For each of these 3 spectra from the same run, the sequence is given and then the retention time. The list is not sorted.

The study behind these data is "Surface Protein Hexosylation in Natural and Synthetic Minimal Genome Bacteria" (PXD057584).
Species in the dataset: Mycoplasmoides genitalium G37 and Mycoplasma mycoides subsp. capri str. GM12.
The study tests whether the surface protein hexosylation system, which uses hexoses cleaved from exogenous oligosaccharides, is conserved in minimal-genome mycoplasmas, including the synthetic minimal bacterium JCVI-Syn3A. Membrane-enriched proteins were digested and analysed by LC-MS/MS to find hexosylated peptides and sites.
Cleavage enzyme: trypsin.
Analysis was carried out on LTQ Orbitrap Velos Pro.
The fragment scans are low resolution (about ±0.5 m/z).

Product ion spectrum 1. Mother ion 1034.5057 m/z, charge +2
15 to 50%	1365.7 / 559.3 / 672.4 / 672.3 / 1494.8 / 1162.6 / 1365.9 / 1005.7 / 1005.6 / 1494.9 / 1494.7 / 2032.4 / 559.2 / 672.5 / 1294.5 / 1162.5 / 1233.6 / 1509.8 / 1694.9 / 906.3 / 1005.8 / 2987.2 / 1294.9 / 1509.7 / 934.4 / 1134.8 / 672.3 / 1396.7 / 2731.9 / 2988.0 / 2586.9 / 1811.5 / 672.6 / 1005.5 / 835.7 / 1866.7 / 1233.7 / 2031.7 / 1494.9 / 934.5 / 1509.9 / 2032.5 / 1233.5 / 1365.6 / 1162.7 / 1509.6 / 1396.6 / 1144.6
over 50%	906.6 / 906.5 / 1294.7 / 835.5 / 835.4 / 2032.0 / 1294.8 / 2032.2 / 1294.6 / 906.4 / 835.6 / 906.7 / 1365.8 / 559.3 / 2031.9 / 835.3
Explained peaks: 559.3 is y5; 672.4 is y6; 835.5 is y7; 906.6 is y8; 934.4 is b9; 1005.7 is y9; 1134.8 is y10; 1144.6 is b11-H2O; 1162.6 is b11; 1233.6 is b12; 1294.7 is y11; 1365.8 is y12; 1396.7 is b13; 1494.8 is y13; 1509.8 is b14; 1694.9 is b16
Match: LSSTGQEAC(+57.02)EVAYINALNK
Confidence in the match: 0.99
RT (min): 74.4

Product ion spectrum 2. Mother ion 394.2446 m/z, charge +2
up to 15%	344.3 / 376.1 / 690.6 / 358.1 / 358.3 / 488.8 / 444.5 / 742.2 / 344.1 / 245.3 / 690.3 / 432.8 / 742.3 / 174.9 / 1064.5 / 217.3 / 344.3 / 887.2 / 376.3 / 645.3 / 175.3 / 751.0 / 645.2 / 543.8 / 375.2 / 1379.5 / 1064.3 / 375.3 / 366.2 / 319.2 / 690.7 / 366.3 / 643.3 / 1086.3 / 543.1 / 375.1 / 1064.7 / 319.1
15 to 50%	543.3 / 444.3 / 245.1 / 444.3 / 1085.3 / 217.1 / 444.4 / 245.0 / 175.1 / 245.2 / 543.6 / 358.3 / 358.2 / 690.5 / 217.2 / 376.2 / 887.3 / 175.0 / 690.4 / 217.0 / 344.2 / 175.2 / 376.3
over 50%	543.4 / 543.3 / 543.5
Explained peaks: 175.1 is y1; 217.1 is a2; 245.1 is b2; 344.2 is b3; 444.3 is y4; 543.4 is y5; 690.5 is y6
Match: PFVGLVR
Confidence in the match: 0.95
RT (min): 80.8

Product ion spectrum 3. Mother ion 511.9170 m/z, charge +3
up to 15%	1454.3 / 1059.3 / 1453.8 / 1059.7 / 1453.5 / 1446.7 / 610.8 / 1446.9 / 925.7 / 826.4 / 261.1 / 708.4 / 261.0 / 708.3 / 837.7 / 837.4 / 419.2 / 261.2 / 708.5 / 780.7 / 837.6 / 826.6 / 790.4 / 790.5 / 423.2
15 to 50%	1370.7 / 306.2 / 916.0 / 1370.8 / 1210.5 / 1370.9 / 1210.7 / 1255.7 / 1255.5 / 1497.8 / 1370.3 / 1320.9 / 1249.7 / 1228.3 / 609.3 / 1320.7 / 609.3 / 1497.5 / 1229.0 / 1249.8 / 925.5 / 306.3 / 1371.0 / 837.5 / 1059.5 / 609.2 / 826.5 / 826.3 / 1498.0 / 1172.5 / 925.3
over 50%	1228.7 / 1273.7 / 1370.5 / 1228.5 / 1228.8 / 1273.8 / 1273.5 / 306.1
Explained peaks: 261.1 is b2; 306.1 is y2; 423.2 is y7^2; 609.3 is y5; 708.4 is y6; 826.5 is b7; 925.5 is b8; 1059.5 is y9; 1172.5 is y10; 1228.7 is b11; 1273.7 is y11; 1370.5 is y12
Match: YPTLVDHVTSDMR
Confidence in the match: 0.98
RT (min): 66.2